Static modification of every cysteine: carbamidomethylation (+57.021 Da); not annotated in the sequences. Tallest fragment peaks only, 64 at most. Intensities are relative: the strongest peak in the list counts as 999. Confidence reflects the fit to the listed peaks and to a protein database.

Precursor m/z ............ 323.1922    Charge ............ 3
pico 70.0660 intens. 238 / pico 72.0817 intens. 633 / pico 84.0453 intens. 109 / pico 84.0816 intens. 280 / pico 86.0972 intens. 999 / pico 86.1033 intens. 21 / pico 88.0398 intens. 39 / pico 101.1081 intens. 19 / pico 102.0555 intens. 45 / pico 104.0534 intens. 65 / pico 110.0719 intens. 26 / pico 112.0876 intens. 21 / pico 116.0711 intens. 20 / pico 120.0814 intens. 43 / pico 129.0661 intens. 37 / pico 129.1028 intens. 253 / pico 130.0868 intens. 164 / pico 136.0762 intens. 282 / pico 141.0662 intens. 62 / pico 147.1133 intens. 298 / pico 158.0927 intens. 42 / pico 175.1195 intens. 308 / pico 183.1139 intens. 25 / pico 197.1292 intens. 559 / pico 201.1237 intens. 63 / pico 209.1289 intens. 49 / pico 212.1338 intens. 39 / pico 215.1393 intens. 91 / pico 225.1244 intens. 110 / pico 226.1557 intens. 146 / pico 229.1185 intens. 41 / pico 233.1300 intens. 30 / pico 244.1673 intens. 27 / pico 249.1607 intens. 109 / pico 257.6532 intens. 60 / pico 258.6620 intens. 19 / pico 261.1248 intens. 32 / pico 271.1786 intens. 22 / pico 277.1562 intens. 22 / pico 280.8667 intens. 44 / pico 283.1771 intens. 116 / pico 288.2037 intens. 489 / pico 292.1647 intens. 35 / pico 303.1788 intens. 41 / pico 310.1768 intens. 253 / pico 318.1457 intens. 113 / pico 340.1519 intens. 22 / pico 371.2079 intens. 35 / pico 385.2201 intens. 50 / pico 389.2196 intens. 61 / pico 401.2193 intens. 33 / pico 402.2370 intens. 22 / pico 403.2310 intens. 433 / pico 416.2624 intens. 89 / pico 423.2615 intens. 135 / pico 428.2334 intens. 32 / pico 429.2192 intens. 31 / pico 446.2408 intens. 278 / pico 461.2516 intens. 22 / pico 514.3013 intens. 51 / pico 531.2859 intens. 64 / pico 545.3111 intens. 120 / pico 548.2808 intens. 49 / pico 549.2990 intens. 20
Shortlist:
1. KPYGVLYK | confident, 99%
Calculated mass: 966.5539 Da
Error: +0.9 ppm
Explained intensity: 58%
Cleavages seen: 6 of 7
Organism: Homo sapiens
Measured neutral mass: 966.555 Da
Order taken from the database: K1-P2
Peak assignments: 70.0660 is immonium P, 72.0817 is immonium V, 84.0816 is immonium K-NH3, 86.0972 is immonium L/I, 101.1081 is a1, 129.1028 is y1-H2O, 130.0868 is y1-NH3, 136.0762 is immonium Y, 147.1133 is y1, 209.1289 is b2-NH3, 212.1338 is y3^2, 226.1557 is b2, 233.1300 is internal PY-CO, 249.1607 is internal LY-CO, 261.1248 is internal PY, 277.1562 is internal LY, 292.1647 is y2-H2O, 310.1768 is y2, 318.1457 is internal PYG, 371.2079 is b3-H2O, 389.2196 is b3, 423.2615 is y3, 428.2334 is b4-H2O, 429.2192 is b4-NH3, 446.2408 is b4, 545.3111 is b5

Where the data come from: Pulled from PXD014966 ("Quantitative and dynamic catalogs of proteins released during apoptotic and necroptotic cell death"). Sample species: Homo sapiens. Sample conditions: time: 7 h; method: label-free. Digestion enzyme: trypsin. The fragments were produced by HCD.